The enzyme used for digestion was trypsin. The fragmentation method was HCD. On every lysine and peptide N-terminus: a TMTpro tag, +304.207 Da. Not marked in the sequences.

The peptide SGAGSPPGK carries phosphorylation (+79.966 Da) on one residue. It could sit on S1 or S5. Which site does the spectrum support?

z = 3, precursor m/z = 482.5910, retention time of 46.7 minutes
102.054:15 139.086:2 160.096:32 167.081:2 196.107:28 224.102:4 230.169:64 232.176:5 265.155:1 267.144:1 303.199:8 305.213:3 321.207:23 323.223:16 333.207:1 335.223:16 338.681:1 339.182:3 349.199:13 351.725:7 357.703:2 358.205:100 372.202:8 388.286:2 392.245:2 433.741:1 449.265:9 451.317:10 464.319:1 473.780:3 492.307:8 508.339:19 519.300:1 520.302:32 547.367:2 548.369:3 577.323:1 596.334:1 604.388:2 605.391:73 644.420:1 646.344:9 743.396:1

The modification lies on S5, hence SGAGS[+79.9663]PPGK. Take b1 at 392.245, b2 at 449.265 and b3 at 520.302: this evidence fits S5 and not S1.

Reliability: firm
Explained peaks: 303.199 is y3^2 | 305.213 is tag ion | 351.725 is y4^2 | 392.245 is b1 | 449.265 is b2 | 451.317 is y1 | 492.307 is a3 | 508.339 is y2 | 520.302 is b3 | 577.323 is b4 | 605.391 is y3 | 646.344 is b5-H3PO4 | 743.396 is b6-H3PO4